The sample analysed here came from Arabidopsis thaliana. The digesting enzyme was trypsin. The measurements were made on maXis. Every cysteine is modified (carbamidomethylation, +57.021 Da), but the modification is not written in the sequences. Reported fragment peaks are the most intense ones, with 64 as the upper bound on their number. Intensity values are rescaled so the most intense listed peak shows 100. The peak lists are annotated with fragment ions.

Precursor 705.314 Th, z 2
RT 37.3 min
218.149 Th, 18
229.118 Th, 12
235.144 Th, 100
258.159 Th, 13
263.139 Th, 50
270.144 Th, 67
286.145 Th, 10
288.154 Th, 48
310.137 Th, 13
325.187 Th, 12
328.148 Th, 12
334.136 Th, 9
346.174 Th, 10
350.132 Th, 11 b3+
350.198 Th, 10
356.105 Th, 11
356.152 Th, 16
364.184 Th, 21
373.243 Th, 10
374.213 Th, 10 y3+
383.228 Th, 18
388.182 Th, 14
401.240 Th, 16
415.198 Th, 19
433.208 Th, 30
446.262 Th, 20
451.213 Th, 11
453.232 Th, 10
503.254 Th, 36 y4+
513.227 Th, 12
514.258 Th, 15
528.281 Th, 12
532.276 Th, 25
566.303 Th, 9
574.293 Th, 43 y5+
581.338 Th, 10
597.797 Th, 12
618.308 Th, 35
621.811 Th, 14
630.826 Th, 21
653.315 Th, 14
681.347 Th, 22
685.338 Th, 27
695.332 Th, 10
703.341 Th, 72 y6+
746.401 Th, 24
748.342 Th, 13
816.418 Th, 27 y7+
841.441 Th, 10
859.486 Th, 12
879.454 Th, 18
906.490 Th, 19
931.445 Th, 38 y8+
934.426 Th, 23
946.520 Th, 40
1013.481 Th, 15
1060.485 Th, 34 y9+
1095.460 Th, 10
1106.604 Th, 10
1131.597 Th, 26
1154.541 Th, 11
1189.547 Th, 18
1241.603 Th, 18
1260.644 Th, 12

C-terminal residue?
Arginine (R)

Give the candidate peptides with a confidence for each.
GYEEDLEAEAQR
Confidence: near certain

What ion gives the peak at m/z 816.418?
The signal at m/z 816.418 is annotated y7+: the last 7 residues (LEAEAQR), charge 1+.